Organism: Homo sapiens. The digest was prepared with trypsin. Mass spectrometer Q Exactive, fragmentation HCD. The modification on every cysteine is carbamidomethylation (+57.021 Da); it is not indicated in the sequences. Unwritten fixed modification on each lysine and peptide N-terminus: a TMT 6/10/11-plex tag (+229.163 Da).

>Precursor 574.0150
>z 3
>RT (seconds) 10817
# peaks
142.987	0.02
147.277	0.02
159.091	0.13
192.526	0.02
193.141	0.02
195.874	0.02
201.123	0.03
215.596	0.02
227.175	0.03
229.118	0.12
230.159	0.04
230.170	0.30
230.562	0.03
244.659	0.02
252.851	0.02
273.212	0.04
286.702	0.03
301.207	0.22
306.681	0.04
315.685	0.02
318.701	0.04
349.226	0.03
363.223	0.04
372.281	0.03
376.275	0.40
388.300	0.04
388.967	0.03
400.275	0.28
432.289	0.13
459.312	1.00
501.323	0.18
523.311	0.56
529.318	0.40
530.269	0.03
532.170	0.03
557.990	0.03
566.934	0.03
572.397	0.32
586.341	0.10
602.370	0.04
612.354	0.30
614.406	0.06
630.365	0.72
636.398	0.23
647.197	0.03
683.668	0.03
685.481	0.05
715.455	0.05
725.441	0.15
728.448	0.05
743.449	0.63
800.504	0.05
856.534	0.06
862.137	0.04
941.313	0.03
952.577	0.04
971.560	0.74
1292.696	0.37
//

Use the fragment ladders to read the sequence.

Neutral precursor mass: 1719.023 Da, from m/z 574.0150 at charge 3+.

y series from the C-terminal end, starting value H2O + H+ (19.018):
y1 376.275: +357.257 = K(+229.16)
y2 523.311: +147.036 = M(+15.99)
y3 636.398: +113.087 = L/I
Delta (MH+ - last y): 1083.63 = an open gap

b series | from N-terminus | start H+ (1.007):
b1 301.207: +300.200 = A with the terminal +229.16
b2 400.275: +99.068 = V
b3 529.318: +129.043 = E
b4 630.365: +101.047 = T
b5 743.449: +113.084 = L/I
b6 856.534: +113.085 = L/I
b7 971.560: +115.026 = D

Between the cleavages of b 971.560 and y 636.398, by the precursor mass: 113.08 = L/I

Peptide: AVETLLDLIM(ox)K | calculated mass: 1719.026 Da. Telling L from I takes more than these masses.

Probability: 99%
Peaks accounted for: 376.275 is y1, 523.311 is y2, 636.398 is y3, 318.701 is y3 2+, 301.207 is b1, 400.275 is b2, 529.318 is b3, 630.365 is b4, 743.449 is b5, 856.534 is b6, 971.560 is b7, 459.312 is y2-CH4SO, 572.397 is y3-CH4SO, 286.702 is y3-CH4SO 2+, 685.481 is y4-CH4SO, 800.504 is y5-CH4SO, 612.354 is b4-H2O, 725.441 is b5-H2O, 273.212 is a1, 372.281 is a2, 501.323 is a3, 602.370 is a4, 715.455 is a5, 201.123 is int(VE-CO), 227.175 is int(LL), 229.118 is int(VE), 230.170 is whole tag